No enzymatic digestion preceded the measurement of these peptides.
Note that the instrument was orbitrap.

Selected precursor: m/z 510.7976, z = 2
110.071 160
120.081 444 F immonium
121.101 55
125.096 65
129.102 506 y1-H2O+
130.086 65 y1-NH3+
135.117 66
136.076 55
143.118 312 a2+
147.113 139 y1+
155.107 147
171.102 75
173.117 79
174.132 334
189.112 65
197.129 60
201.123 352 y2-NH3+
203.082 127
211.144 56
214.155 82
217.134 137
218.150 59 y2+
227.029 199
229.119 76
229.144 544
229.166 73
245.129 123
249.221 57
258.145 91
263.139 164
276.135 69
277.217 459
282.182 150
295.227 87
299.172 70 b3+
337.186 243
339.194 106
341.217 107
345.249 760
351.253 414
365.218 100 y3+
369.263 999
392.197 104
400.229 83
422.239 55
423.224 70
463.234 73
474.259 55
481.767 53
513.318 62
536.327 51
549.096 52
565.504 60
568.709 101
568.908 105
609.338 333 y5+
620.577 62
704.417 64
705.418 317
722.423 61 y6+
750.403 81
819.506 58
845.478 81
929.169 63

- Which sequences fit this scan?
  * AVQIPFFAK (confident)